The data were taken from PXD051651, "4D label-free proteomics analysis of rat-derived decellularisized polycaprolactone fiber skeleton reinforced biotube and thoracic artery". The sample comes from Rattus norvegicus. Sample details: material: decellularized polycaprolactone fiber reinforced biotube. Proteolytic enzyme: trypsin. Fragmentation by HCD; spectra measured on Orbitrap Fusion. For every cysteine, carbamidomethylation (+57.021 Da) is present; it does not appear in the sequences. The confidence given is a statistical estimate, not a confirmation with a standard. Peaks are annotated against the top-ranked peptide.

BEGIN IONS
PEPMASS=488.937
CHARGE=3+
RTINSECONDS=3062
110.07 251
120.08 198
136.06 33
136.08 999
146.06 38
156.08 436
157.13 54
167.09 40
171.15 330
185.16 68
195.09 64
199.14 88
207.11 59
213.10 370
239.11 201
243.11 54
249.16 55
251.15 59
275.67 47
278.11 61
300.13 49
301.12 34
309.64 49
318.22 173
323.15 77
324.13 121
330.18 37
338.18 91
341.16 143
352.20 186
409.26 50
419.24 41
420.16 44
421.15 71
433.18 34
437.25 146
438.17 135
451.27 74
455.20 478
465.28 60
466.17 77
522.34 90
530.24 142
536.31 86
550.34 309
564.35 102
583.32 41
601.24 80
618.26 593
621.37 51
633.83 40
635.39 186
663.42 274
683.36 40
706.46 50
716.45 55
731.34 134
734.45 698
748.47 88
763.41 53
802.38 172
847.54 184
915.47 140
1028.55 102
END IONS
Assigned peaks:
y1 +H	156.08
y2 +G	213.10
y3 +Q	341.16
y4 +N	455.20
y5 +Y	618.26
y5++	309.64
y6 +L	731.34
y7 +A	802.38
y8 +L	915.47
y9 +L	1028.55
y11++ +TH	633.83
y12++ +V	683.36
b2 +VV	199.14
b4 +TH	437.25
b5 +L	550.34
b5++	275.67
b6 +L	663.42
b7 +A	734.45
b8 +L	847.54
y2-H2O	195.09
y3-H2O	323.15
y3-NH3	324.13
y4-NH3	438.17
y5-NH3	601.24
y5-NH3++	301.12
b4-H2O	419.24
b7-H2O	716.45
a2	171.15
a4	409.26
a5	522.34
a7	706.46
int. TH	239.11
int. NQ	243.11
int. HL	251.15
int. YN	278.11
int. NQG	300.13
int. VTH	338.18
int. THL	352.20
int. VTHL	451.27
int. THLL	465.28
imm(H)	110.07
imm(Y)	136.08
Best candidate: VVTHLLALYNQGH
Certainty: 0.99
PTMs: none
Molecular formula: C67H105N19O18
Intensity explained: 82%
Backbone bonds with an ion: 11 of 12
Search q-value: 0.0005
Protein: Synaptic vesicle membrane protein VAT-1 homolog (Vat1, Q3MIE4)
Protein's organism: Rattus norvegicus
Neutral mass: 1463.789 Da